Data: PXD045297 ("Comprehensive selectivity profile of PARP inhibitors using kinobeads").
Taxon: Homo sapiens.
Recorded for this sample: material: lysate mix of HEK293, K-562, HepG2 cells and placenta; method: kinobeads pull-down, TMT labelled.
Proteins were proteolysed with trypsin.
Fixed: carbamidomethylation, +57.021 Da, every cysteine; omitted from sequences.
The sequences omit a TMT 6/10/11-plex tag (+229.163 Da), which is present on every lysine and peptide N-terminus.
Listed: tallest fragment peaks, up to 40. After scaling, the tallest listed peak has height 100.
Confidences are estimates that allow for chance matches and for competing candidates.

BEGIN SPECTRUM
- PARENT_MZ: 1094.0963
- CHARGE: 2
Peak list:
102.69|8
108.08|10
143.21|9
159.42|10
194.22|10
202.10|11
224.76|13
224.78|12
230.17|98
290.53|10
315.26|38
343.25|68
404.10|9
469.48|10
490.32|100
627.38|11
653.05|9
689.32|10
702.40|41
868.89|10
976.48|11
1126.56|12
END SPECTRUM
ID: LFPDVLFPADSEHNK, highly likely, 90%
Calculated monoisotopic mass: 2186.1777 Da
Bond coverage: 5 of 14
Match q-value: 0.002
Protein: Mitogen-activated protein kinase 8 (MAPK8, P45983)
Location: 274-288
Organism: Homo sapiens
Order not fixed by the main ion series: P3-D4, V5-F7, P8-E12, H13-K15
What each peak is:
627.38 y(3)
1126.56 y(8)
343.25 b(1)
490.32 b(2)
702.40 b(4)
315.26 a(1)
230.17 cleaved tag